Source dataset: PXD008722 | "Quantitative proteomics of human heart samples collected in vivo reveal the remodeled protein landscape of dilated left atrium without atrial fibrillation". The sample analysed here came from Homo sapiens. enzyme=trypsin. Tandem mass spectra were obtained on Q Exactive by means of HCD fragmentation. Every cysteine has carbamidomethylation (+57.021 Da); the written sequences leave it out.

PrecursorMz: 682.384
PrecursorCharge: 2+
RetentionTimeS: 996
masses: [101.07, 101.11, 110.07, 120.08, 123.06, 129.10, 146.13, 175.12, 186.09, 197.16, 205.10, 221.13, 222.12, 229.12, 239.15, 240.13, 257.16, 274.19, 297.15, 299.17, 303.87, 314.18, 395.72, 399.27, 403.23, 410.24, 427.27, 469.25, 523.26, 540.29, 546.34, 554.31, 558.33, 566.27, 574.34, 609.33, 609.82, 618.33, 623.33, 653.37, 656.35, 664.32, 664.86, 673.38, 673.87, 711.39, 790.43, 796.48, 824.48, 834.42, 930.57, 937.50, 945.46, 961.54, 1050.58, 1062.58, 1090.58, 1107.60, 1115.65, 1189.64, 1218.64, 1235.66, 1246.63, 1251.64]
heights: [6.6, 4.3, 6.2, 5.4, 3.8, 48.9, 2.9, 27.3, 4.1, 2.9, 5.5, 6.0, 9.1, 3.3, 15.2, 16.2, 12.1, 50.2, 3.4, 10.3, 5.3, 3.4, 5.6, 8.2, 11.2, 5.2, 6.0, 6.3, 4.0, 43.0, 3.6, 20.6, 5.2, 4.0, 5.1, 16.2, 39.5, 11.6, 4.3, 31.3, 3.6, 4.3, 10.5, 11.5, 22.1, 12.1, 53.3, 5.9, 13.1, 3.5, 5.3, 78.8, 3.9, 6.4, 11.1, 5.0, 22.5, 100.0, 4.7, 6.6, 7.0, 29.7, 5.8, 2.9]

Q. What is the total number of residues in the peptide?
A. It contains 11 residues.

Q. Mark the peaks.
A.
175.12 y1
274.19 y2
403.23 y3
540.29 y4
653.37 y5
790.43 y6
395.72 y6(2+)
937.50 y7
469.25 y7(2+)
1050.58 y8
1107.60 y9
554.31 y9(2+)
1235.66 y10
618.33 y10(2+)
257.16 b2
314.18 b3
427.27 b4
574.34 b5
711.39 b6
824.48 b7
961.54 b8
1090.58 b9
1189.64 b10
523.26 y4-NH3
1218.64 y10-NH3
609.33 y10-H2O(2+)
609.82 y10-NH3(2+)
239.15 b2-H2O
240.13 b2-NH3
297.15 b3-NH3
410.24 b4-NH3
101.11 a1
399.27 a4
546.34 a5
796.48 a7
1062.58 a9
673.38 p-H2O(2+)
673.87 p-NH3(2+)
186.09 QG internal
229.12 EV internal
299.17 QGI internal
101.07 imm. Q
110.07 imm. H
120.08 imm. F

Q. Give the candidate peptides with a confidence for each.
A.
* KQGIFHIHEVR (99%)